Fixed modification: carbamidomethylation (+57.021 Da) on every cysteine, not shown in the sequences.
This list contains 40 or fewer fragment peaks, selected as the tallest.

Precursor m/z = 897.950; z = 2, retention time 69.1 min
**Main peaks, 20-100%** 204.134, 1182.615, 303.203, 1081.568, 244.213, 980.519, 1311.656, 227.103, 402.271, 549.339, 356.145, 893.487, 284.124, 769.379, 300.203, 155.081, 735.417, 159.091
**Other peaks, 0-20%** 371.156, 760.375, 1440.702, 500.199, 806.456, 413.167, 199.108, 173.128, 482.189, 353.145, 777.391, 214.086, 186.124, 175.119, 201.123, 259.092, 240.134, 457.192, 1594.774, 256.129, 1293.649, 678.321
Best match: ISGPEETTSSAWFVVGK
P(correct): 0.99
Modified residues: none
Formula: C81H123N19O27
Calculated mass: 1793.8836 Da
Cleavages seen: 14 of 16
Protein's organism: Entamoeba histolytica
Measured neutral mass: 1793.885 Da
Order taken from the database: I1-S2, G16-K17
Explained peaks:
- int. GP, 155.08
- immonium W, 159.09
- a2, 173.13
- y2-H2O, 186.12
- int. PE-CO, 199.11
- b2, 201.12
- y2, 204.13
- int. PE, 227.10
- b3-H2O, 240.13
- int. EE, 259.09
- int. GPE, 284.12
- y3, 303.20
- int. PEE, 356.15
- int. SGPE, 371.16
- y4, 402.27
- int. GPEE, 413.17
- int. PEET, 457.19
- y5, 549.34
- y6, 735.42
- y14-H2O++, 760.38
- y14++, 769.38
- y7, 806.46
- y8, 893.49
- y9, 980.52
- y10, 1081.57
- y11, 1182.62
- y12-H2O, 1293.65
- y12, 1311.66
- y13, 1440.70
- y15, 1594.77

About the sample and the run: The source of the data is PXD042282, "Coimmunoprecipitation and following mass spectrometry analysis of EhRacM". Source organism: Entamoeba histolytica HM-1:IMSS. Sample details: strain: HM-1:IMSS; material: trophozoites; genotype: empty vector (pEhEx-HA mock); treatment: DSP crosslinking; medium: BIS medium; extract: anti-HA co-immunoprecipitation eluate. The proteins were cleaved with trypsin. Acquisition instrument: Orbitrap Fusion Lumos.